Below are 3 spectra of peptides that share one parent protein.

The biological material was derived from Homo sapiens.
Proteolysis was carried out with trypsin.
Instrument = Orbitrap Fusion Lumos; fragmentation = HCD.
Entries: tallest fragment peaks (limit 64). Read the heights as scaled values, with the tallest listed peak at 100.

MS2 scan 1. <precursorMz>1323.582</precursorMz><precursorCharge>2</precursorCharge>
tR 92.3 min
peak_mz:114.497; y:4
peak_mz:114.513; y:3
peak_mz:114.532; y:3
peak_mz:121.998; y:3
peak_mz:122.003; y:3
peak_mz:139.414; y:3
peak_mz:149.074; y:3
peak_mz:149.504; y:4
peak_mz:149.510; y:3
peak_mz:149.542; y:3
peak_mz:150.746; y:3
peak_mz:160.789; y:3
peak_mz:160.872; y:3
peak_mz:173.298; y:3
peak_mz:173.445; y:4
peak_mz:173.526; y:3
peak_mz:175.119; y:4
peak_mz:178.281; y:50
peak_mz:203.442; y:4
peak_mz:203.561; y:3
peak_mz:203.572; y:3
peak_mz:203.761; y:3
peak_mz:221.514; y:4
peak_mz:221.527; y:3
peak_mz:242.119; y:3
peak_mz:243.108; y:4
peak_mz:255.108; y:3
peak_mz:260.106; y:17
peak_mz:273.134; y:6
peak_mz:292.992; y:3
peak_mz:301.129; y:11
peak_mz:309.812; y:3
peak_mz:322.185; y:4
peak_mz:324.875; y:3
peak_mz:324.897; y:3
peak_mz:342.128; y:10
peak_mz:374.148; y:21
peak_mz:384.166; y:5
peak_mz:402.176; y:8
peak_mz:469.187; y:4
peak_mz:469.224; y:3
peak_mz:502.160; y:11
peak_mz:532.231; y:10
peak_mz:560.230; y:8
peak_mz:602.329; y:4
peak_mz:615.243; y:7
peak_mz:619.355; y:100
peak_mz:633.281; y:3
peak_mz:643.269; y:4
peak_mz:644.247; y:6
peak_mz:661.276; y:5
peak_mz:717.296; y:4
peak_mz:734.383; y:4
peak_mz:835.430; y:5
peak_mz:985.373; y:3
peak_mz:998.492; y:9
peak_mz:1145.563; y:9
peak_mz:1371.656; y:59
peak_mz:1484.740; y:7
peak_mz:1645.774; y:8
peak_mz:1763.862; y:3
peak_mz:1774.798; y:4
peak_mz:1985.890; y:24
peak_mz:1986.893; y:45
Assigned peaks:
m/z 619.36: y5
m/z 1371.66: y11
m/z 1986.89: y16 iso1
m/z 1985.89: y16
m/z 374.15: b3
m/z 260.11: b2
m/z 502.16: internal PDEC[+57.0215]
m/z 301.13: internal NW
m/z 532.23: a4
m/z 342.13: internal PDE
m/z 998.49: y8
m/z 1145.56: y9
m/z 402.18: internal NWT
m/z 560.23: b4
m/z 615.24: internal PDEC[+57.0215]I
m/z 1484.74: y12
m/z 273.13: internal NW-CO
m/z 644.25: b5-NH3
m/z 835.43: y7
m/z 661.28: b5
m/z 384.17: internal NWT-H2O
m/z 243.11: internal QN
m/z 602.33: y5-NH3
m/z 643.27: b5-H2O
m/z 734.38: y6
m/z 175.12: y1
m/z 322.19: y2
m/z 633.28: a5
m/z 985.37: b8-NH3
Top candidate: MQNWTPDEC[+57.0215]IPEFYTDPSIFR (high, 99%)

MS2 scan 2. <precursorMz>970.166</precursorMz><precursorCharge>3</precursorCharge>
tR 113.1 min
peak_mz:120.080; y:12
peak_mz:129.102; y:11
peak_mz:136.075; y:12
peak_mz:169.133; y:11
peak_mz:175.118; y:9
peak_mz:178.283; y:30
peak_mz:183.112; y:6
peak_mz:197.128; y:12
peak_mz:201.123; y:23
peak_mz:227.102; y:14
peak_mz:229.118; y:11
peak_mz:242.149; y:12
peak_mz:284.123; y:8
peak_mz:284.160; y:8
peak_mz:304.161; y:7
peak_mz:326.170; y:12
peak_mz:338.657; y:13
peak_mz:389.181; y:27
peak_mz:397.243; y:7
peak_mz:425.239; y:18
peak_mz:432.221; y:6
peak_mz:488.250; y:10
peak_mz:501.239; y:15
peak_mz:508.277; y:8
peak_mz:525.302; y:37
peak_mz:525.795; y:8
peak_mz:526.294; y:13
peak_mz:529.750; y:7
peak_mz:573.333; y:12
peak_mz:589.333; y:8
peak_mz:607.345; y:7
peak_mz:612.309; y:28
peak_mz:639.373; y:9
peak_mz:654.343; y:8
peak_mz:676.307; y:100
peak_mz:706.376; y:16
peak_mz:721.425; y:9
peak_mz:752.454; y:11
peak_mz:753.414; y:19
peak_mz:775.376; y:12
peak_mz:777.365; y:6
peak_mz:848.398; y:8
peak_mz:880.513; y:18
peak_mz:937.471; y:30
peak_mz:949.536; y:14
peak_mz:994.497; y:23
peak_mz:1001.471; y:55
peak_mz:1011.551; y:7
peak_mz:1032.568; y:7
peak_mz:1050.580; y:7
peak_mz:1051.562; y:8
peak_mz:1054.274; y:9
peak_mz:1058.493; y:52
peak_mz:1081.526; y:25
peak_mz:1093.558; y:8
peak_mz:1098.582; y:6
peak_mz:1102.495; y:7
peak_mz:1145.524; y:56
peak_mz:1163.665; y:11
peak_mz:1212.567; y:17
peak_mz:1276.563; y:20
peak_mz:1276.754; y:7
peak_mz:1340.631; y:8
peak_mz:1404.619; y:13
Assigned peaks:
m/z 676.31: y6
m/z 1145.52: y11
m/z 1001.47: y9
m/z 1058.49: y10
m/z 525.30: internal PVSLQ
m/z 937.47: y9-CH4SO
m/z 612.31: y6-CH4SO
m/z 1081.53: y11-CH4SO
m/z 201.12: a2
m/z 994.50: y10-CH4SO
m/z 1276.56: y12
m/z 753.41: b7
m/z 425.24: b4
m/z 1212.57: y12-CH4SO
m/z 501.24: y9²⁺
m/z 949.54: b9
m/z 227.10: internal PE
m/z 1404.62: y13
m/z 338.66: y6²⁺
m/z 242.15: internal LQ
m/z 326.17: b3
m/z 775.38: y7
m/z 197.13: internal VP
m/z 169.13: internal VP-CO
m/z 229.12: b2
m/z 639.37: internal PVLDTL
m/z 175.12: y1
m/z 284.16: internal PVS
m/z 284.12: internal GPE
m/z 1340.63: y13-CH4SO
m/z 529.75: y10²⁺
m/z 397.24: a4
m/z 304.16: y2
m/z 607.35: b6-H2O
m/z 432.22: y4
Top candidate: EVPVSLQPVLDTLLQMSGPEVPM[+15.9949]GAER (high, 99%)

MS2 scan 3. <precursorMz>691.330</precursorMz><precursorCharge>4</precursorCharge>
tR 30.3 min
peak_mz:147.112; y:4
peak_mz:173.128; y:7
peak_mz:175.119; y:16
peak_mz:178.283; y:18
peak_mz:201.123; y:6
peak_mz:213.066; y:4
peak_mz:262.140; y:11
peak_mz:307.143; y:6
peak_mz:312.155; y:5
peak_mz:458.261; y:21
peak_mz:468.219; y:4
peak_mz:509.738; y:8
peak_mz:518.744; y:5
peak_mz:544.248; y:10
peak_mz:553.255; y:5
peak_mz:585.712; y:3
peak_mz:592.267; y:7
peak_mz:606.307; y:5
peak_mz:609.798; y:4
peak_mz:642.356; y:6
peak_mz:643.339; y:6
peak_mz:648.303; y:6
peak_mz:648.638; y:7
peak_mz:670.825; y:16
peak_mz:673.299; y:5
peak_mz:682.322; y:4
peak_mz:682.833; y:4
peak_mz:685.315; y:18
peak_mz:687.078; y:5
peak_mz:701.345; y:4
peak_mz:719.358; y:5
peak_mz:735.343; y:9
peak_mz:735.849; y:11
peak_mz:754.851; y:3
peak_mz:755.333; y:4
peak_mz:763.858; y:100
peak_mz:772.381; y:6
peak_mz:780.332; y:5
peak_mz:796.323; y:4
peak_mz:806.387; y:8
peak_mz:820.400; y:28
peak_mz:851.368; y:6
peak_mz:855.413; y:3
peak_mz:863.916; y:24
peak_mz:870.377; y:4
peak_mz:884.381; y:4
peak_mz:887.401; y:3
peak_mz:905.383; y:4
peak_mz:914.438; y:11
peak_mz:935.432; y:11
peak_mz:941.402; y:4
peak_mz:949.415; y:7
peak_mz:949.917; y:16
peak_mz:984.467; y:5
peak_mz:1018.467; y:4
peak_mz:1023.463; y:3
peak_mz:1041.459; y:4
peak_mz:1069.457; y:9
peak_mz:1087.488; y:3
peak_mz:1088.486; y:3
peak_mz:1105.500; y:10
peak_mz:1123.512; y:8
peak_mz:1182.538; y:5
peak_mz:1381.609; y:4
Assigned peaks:
m/z 763.86: y15²⁺
m/z 820.40: y16²⁺
m/z 863.92: y17²⁺
m/z 458.26: y4
m/z 670.83: y13²⁺
m/z 262.14: y2
m/z 735.85: y14²⁺ iso1
m/z 914.44: y18²⁺
m/z 935.43: b9
m/z 1105.50: b11-H2O
m/z 735.34: y14²⁺
m/z 509.74: b10-H2O²⁺
m/z 1123.51: b11
m/z 806.39: b8
m/z 173.13: a2
m/z 772.38: y8
m/z 201.12: b2
m/z 643.34: y7
m/z 312.16: internal PVD
m/z 553.26: b11-H2O²⁺
m/z 518.74: b10²⁺
m/z 719.36: b7
m/z 606.31: y12²⁺
m/z 687.08: precursor-NH3⁴⁺
m/z 984.47: y10
m/z 147.11: y1
m/z 870.38: y9-NH3
m/z 468.22: b9²⁺
m/z 609.80: b12-H2O²⁺
m/z 701.35: b7-H2O
m/z 1018.47: b10-H2O
m/z 887.40: y9
m/z 754.85: y15-H2O²⁺
m/z 855.41: y17-NH3²⁺
Top candidate: LSDKSSTSETSLGEERAPDEGGAPVDK (high, 99%)

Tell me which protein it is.
WD repeat-containing protein 81 (WDR81, Q562E7).